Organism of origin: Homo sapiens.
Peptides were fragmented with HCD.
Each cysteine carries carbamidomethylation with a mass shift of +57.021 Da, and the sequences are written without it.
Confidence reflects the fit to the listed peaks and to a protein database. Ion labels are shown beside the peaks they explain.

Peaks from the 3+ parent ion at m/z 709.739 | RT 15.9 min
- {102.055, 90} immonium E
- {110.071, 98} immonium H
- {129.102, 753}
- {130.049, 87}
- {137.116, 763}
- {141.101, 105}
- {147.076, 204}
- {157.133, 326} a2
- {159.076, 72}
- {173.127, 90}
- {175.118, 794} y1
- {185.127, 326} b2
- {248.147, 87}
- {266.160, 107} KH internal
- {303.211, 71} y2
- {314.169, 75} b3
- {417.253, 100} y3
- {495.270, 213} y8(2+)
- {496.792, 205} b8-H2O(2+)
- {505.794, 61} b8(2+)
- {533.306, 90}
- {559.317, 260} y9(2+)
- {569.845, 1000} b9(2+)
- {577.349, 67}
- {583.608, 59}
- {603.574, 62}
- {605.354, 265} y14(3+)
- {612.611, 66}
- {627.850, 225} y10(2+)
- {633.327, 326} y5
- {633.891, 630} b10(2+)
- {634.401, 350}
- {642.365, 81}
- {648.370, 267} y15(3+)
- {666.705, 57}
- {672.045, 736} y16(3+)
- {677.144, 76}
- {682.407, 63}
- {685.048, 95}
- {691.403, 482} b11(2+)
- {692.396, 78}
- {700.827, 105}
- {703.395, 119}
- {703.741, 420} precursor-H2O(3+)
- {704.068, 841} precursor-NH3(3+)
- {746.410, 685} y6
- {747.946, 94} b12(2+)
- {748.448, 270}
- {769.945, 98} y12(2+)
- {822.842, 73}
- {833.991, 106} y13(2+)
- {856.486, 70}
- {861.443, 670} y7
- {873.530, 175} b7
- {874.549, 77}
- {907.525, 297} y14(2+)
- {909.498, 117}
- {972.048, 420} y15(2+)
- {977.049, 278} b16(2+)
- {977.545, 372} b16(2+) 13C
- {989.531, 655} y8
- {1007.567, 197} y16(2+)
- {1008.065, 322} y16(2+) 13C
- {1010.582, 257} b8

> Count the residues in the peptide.
It contains 17 residues.

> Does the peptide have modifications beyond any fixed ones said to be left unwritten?
No, there is none to report.

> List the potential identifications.
IAEFKRKHKKDISENKR
Match probability: 0.99